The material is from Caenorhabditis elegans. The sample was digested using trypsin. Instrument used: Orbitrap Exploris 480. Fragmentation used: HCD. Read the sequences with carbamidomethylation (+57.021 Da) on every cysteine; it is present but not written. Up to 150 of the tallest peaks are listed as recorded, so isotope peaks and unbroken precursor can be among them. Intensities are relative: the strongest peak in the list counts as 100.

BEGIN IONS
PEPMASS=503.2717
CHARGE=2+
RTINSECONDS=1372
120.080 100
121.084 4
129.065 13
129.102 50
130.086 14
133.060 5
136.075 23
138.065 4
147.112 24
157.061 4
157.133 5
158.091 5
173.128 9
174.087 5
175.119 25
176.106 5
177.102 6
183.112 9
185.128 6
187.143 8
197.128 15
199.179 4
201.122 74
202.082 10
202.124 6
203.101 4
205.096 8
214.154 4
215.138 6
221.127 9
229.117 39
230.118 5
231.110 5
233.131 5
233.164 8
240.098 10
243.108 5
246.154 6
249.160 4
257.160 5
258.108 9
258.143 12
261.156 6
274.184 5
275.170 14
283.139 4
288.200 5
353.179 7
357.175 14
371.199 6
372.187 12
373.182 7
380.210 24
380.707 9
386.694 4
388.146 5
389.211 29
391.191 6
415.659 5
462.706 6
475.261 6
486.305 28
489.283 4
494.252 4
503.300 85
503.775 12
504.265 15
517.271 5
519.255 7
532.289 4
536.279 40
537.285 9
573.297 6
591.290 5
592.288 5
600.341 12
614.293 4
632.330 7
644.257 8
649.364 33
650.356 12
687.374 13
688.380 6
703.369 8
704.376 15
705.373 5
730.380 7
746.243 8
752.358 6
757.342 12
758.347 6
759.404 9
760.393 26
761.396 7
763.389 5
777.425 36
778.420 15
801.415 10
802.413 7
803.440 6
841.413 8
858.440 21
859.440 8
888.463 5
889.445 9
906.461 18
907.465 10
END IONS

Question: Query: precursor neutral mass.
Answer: Result 1004.529 Da; calc: (m/z − 1.00728) × 2.

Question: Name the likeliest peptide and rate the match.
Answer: VEQIFNQK (99%)

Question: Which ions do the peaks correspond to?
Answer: 120.080 is immonium F, 121.084 is immonium F iso1, 129.102 is y1-H2O, 130.086 is y1-NH3, 147.112 is y1, 201.122 is a2, 202.124 is a2 iso1, 229.117 is b2, 230.118 is b2 iso1, 233.164 is int. IF-CO, 240.098 is int. EQ-H2O, 243.108 is int. NQ, 257.160 is y2-H2O, 258.108 is int. EQ, 258.143 is y2-NH3, 261.156 is int. IF, 275.170 is y2, 357.175 is b3, 371.199 is y3-H2O, 372.187 is y3-NH3, 389.211 is y3, 519.255 is y4-NH3, 536.279 is y4, 537.285 is y4 iso1, 649.364 is y5, 760.393 is y6-NH3, 761.396 is y6-NH3 iso1, 777.425 is y6, 841.413 is b7-H2O, 906.461 is y7, 907.465 is y7 iso1

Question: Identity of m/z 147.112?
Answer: The ion y1 gives the peak at m/z 147.112; it corresponds to the last residue (K), charge 1+.